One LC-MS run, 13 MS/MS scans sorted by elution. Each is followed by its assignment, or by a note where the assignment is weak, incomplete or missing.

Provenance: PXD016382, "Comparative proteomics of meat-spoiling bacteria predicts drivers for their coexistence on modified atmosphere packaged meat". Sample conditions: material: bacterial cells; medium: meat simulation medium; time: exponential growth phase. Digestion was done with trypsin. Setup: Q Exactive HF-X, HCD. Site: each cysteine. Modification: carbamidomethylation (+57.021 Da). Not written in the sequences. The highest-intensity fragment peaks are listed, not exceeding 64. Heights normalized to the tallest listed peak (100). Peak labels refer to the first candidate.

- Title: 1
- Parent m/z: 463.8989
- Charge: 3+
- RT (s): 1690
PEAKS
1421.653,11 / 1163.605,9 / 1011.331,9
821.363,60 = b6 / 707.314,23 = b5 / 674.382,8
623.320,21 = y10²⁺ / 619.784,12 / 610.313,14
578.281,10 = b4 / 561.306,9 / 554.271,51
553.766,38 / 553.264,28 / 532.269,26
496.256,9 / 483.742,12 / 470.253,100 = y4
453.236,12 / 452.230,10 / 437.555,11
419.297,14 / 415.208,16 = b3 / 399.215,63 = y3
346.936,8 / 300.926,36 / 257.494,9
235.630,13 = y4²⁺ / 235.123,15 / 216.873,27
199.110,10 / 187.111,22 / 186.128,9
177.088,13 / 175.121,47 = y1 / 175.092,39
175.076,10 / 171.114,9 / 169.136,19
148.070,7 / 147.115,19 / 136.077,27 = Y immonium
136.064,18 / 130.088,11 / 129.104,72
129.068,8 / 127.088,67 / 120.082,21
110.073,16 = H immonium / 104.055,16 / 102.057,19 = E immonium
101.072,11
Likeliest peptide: [+43.0058]-TNRYENVASHR
Confidence in the match: 70%
Neutral mass: 1388.675 Da

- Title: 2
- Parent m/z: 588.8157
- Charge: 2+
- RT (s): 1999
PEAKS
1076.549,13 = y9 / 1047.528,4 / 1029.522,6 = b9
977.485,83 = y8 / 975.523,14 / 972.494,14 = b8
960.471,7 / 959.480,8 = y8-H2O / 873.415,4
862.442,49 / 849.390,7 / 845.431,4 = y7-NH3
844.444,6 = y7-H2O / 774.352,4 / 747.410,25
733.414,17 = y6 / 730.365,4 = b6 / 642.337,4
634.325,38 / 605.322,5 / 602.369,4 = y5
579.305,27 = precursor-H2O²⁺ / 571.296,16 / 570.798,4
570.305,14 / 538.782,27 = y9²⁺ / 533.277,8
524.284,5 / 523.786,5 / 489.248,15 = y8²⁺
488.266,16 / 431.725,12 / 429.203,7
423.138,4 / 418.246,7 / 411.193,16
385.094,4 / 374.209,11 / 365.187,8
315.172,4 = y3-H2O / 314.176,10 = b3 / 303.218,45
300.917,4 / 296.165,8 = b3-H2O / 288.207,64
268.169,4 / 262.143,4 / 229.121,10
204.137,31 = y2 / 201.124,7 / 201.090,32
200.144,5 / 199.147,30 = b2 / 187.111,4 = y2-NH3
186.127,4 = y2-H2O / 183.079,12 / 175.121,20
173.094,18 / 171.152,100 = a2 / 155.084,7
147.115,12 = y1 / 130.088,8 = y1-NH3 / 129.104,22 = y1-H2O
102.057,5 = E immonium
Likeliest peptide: VVDEMRLEGK at M+1
Confidence in the match: 99%
Modified residues: none
Cleavages seen: 8 of 9
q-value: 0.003
Neutral mass: 1175.617 Da (M+1 peak)
Residues whose order the peaks leave open: L7-E8

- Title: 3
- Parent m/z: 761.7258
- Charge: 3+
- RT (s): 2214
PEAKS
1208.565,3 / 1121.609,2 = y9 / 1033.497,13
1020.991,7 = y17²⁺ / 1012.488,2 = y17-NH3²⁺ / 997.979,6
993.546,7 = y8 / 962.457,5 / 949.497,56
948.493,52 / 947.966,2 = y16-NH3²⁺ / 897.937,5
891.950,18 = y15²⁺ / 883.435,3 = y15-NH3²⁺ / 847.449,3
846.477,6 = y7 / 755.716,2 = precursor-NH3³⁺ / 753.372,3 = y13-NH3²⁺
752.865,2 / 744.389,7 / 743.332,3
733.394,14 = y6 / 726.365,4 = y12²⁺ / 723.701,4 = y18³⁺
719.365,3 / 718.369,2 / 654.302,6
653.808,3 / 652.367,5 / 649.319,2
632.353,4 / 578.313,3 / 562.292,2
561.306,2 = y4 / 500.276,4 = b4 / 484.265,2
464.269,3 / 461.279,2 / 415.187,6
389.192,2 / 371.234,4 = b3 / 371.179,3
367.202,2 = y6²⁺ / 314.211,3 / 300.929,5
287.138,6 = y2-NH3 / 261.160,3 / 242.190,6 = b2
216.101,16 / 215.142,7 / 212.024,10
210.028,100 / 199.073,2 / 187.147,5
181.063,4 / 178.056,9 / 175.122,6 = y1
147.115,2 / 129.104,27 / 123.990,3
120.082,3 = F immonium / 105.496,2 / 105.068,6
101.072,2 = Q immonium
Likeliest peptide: IKEEPYAENSQFITAEKER at M+1
Confidence in the match: 99%
Modified residues: none
Cleavages seen: 11 of 18
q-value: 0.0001
Neutral mass: 2282.156 Da (M+1 peak)
Residues whose order the peaks leave open: P5-A7, E8-S10, T14-A15, E16-E18

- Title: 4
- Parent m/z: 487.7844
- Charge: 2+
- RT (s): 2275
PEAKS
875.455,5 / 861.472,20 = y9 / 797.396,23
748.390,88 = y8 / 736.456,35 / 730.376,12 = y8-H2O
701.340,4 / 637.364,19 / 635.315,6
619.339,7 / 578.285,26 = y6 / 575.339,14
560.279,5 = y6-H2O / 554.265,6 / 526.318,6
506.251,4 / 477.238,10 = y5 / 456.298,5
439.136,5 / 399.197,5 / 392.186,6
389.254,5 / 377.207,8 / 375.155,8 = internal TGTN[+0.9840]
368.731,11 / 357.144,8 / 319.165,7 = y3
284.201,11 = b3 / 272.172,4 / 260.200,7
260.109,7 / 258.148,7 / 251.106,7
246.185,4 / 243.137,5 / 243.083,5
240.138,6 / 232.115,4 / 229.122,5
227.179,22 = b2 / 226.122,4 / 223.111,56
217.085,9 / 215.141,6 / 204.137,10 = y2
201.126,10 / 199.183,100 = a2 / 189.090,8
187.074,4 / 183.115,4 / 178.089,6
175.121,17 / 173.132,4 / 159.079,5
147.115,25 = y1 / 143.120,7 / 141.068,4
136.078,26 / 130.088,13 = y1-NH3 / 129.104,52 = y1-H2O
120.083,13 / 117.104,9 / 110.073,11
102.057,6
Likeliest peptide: IIGITGTN[+0.9840]GK
Confidence in the match: 98%
Modified residues: deamidation on N8
Cleavages seen: 8 of 9
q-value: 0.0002
Neutral mass: 973.554 Da
Residues whose order the peaks leave open: G6-T7

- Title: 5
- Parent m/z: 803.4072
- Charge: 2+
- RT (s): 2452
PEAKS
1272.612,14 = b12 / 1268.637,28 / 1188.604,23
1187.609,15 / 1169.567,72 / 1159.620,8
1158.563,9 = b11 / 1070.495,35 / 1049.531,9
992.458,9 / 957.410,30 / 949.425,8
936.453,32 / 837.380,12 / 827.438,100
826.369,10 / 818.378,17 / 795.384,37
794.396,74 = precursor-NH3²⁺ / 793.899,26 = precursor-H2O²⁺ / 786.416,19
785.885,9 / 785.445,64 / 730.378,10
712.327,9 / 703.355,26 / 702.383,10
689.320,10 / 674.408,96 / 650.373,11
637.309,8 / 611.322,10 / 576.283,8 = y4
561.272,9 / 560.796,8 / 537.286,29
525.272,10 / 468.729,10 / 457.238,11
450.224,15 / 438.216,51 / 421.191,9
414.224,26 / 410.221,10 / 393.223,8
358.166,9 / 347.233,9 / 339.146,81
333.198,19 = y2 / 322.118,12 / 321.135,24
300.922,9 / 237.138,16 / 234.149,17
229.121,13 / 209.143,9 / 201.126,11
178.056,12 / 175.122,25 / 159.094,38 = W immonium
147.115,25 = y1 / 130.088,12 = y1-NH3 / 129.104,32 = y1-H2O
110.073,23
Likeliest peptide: QGSGRGPFLEENWK at M+1
Confidence in the match: 75%
Neutral mass: 1604.800 Da (M+1 peak)

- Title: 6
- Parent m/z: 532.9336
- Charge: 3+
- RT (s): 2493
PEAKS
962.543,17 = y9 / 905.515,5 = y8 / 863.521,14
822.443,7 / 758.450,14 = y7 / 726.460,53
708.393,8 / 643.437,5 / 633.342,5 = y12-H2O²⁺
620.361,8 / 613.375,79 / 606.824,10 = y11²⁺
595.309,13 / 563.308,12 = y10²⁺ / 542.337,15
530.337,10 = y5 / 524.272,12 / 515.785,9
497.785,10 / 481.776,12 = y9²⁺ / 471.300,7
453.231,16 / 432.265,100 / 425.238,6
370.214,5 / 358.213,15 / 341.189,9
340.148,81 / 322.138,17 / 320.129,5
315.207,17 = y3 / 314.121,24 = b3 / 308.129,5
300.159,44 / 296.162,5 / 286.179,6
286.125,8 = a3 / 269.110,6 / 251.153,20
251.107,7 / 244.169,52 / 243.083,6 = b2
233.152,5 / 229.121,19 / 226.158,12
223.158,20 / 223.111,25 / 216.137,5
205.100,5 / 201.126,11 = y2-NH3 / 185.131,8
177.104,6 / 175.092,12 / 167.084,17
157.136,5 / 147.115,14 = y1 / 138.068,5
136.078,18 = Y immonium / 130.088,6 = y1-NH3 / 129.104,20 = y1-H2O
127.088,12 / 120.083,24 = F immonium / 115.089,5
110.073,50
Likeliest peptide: [-18.0106]-EMAASYGFDISKPAK
Confidence in the match: 60%
Neutral mass: 1595.779 Da

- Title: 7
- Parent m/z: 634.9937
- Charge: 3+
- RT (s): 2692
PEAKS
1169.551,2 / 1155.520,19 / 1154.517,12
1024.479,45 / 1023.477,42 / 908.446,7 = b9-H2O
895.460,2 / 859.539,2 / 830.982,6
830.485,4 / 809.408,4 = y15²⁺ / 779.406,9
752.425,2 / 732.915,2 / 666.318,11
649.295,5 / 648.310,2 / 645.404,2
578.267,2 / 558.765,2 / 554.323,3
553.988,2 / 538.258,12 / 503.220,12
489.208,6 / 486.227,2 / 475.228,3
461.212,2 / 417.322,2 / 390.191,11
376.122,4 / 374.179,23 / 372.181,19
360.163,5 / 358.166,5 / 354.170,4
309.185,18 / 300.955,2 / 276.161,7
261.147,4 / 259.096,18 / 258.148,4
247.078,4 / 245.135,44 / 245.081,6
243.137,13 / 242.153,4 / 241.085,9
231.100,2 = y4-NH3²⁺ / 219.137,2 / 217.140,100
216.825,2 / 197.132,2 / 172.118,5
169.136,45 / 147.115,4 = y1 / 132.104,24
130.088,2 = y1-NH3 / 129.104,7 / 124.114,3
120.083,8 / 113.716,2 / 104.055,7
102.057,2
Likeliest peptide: IGNPASWSLAEAARDESK at M+1
Confidence in the match: 35%
Neutral mass: 1901.959 Da (M+1 peak)

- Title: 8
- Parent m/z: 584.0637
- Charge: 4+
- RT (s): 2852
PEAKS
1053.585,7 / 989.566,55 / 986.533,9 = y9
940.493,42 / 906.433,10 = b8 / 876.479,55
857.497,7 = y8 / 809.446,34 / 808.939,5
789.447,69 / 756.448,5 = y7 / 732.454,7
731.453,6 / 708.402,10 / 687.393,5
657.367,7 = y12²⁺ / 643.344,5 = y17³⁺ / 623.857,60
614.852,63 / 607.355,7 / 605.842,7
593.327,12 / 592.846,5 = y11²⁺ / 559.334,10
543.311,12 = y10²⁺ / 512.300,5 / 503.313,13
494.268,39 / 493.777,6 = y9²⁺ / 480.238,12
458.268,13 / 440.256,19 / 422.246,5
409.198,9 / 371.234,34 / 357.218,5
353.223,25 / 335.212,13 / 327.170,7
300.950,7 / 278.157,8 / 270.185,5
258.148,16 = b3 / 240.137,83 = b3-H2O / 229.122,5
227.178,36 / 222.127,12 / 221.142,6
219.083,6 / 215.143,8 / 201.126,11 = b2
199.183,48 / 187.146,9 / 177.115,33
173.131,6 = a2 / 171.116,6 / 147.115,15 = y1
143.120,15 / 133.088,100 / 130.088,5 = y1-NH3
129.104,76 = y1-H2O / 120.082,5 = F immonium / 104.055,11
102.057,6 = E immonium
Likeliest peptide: LSGFKEDEIEVVETGIRPGEK at M+1
Confidence in the match: 99%
Modified residues: none
Cleavages seen: 11 of 20
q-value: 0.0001
Neutral mass: 2332.226 Da (M+1 peak)
Residues whose order the peaks leave open: L1-S2, K5-E8, G15-E20

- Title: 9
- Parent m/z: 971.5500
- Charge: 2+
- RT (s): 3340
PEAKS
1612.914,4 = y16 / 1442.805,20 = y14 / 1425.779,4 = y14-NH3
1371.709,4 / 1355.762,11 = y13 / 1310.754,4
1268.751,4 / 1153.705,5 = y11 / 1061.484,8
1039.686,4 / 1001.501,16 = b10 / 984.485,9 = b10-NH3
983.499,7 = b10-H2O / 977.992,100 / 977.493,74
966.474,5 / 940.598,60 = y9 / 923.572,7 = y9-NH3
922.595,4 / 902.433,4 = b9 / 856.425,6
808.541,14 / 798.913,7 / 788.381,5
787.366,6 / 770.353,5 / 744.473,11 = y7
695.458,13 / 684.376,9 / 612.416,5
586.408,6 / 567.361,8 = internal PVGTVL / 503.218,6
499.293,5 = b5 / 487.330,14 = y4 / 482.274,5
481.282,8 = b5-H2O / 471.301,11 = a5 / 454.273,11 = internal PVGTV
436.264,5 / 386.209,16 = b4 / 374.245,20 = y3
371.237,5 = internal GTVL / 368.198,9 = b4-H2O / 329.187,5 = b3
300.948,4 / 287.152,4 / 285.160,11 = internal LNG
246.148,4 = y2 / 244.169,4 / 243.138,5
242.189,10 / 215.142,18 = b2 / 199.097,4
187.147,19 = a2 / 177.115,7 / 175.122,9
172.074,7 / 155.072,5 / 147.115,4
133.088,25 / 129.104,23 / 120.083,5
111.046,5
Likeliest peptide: TLNGLSSDNVPVGTVLKLN at M+1
Confidence in the match: 99%
Modified residues: none
Cleavages seen: 12 of 18
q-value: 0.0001
Neutral mass: 1941.085 Da (M+1 peak)
Residues whose order the peaks leave open: T1-L2, S7-D8, P11-V12, G13-V15, L18-N19

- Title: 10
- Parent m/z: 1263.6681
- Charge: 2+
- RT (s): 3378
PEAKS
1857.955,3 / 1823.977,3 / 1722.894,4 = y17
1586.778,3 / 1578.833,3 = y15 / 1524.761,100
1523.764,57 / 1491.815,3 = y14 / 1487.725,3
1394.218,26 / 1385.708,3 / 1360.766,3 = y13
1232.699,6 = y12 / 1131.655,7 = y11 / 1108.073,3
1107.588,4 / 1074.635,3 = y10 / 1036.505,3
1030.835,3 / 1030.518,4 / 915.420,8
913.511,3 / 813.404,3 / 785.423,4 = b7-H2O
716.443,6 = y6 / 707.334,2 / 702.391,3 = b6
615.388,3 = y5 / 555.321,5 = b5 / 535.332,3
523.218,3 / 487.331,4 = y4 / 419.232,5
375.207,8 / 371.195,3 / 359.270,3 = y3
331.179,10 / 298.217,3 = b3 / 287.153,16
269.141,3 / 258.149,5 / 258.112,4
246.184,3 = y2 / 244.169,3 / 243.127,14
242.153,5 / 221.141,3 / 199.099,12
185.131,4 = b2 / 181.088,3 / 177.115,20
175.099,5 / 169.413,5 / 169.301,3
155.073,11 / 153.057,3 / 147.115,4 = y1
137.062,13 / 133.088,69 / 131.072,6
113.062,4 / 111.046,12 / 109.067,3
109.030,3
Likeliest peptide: ALIQEFTGSSMQTGGSTLTQQLVK at M+1
Confidence in the match: 90%
Modified residues: none
Cleavages seen: 17 of 23
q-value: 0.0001
Neutral mass: 2525.322 Da (M+1 peak)
Residues whose order the peaks leave open: A1-L2, Q4-E5, G8-S9, G15-L18

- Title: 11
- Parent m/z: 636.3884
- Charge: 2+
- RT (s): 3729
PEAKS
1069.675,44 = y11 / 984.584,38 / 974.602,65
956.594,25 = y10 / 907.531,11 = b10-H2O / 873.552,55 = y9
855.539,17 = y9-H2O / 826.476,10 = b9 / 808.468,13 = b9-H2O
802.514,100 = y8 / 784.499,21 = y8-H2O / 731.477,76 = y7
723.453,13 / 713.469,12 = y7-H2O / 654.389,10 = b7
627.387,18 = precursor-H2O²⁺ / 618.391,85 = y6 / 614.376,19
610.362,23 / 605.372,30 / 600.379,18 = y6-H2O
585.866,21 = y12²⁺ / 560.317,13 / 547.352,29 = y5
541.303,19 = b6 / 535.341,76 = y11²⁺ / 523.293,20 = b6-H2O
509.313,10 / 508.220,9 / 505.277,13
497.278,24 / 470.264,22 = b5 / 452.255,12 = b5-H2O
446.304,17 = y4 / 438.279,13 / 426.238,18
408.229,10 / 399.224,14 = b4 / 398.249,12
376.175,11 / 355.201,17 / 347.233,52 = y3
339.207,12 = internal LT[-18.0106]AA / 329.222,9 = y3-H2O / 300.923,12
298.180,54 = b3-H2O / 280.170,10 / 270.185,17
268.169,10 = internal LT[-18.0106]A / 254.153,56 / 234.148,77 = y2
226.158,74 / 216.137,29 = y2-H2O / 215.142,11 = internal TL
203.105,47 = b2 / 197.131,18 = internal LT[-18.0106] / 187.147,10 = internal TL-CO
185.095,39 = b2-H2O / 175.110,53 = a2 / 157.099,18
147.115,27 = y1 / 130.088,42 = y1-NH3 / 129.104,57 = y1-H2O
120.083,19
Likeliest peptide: TTLT[-18.0106]AAIATVLSK
Confidence in the match: 45%
Neutral mass: 1270.762 Da

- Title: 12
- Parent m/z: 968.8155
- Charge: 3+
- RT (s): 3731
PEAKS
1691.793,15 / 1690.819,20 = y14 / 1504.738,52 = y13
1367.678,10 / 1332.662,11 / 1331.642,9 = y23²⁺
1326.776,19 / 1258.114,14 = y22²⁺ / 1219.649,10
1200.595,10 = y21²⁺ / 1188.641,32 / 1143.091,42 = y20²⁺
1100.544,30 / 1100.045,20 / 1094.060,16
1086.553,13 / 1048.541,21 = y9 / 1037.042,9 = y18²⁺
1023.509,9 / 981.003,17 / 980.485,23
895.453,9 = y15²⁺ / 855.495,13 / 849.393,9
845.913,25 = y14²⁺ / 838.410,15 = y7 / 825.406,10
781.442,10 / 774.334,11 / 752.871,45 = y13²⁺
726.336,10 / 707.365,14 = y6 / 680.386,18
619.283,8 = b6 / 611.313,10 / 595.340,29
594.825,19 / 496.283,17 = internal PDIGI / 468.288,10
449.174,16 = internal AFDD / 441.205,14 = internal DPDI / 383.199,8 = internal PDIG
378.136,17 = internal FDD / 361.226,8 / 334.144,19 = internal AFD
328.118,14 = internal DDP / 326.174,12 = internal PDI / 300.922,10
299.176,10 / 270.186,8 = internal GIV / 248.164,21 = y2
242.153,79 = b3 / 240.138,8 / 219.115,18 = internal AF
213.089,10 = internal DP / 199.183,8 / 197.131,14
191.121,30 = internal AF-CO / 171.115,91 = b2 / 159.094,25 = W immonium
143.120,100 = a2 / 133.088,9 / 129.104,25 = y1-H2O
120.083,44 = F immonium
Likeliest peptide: GIAFDDPDIGIVWPMNNPIMSEKDTK at M+1
Confidence in the match: 99%
Modified residues: none
Cleavages seen: 13 of 25
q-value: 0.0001
Neutral mass: 2903.425 Da (M+1 peak)
Residues whose order the peaks leave open: G1-I2, P7-D8, I9-I11, P14-N17, P18-I19, S21-D24, T25-K26

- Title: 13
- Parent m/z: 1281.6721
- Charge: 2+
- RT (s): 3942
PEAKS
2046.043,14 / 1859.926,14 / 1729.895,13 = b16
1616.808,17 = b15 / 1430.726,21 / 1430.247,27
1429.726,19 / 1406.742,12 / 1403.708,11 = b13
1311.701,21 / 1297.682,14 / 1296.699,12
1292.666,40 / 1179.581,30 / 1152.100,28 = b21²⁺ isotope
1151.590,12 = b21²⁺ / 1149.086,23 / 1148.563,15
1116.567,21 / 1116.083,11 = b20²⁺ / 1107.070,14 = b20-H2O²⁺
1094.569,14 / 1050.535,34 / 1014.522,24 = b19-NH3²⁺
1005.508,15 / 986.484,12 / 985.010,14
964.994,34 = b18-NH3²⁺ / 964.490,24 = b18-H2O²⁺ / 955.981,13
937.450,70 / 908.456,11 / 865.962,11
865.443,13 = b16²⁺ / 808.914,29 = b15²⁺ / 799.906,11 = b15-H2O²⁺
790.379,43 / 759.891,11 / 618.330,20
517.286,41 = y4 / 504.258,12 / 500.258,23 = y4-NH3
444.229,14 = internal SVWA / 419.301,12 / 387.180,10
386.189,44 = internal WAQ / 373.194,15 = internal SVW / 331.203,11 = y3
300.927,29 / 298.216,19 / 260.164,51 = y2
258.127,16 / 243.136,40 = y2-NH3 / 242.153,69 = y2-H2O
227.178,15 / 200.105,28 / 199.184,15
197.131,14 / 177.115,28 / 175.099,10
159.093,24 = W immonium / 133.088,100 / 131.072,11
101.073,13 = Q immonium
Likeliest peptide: ISTFSVGPDRNQTNVLESVWAQI at M+1
Confidence in the match: 90%
Modified residues: none
Cleavages seen: 6 of 22
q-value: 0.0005
Neutral mass: 2561.330 Da (M+1 peak)
Residues whose order the peaks leave open: I1-T13, N14-V15, E17-V19, Q22-I23